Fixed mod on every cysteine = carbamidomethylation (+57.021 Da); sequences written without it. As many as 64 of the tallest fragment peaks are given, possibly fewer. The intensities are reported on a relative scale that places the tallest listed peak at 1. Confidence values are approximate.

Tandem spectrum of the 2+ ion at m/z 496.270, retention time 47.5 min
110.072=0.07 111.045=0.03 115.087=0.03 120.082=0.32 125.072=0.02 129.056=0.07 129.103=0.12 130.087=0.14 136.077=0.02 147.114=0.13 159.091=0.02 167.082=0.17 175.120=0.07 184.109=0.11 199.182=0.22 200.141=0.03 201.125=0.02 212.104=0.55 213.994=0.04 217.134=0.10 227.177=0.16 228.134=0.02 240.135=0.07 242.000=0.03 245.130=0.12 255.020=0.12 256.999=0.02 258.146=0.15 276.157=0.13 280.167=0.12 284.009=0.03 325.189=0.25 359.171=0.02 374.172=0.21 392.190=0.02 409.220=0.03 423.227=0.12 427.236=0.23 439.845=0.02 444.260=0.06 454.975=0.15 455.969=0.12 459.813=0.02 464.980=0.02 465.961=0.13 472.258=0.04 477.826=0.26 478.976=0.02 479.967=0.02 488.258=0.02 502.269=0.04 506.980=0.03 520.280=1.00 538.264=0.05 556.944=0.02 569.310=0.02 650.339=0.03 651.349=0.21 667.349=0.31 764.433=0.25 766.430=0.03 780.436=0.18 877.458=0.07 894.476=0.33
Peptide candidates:
#1 PNLFPFEK, 99%
Modified residues: none
Chemical formula: C49H70N10O12
Theoretical neutral mass: 990.5175 Da
Source protein: Large ribosomal subunit protein mL40 (MRPL40, Q9NQ50)
Residues: 166-173
Stretches of unproven order: none
Marked peaks:
* 120.082 = imm(F)
* 129.103 = y(1)-H2O
* 130.087 = y(1)-NH3
* 147.114 = y(1)
* 184.109 = a(2)
* 200.141 = NL-CO internal
* 212.104 = b(2)
* 217.134 = FP-CO internal
* 228.134 = NL internal
* 245.130 = FP internal
* 258.146 = y(2)-H2O
* 276.157 = y(2)
* 325.189 = b(3)
* 374.172 = PFE internal
* 423.227 = y(3)
* 444.260 = a(4)
* 472.258 = b(4)
* 502.269 = y(4)-H2O
* 520.280 = y(4)
* 569.310 = b(5)
* 667.349 = y(5)
* 780.436 = y(6)
* 877.458 = y(7)-NH3
* 894.476 = y(7)

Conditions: This sample is of Homo sapiens origin. Fragmentation was carried out by HCD.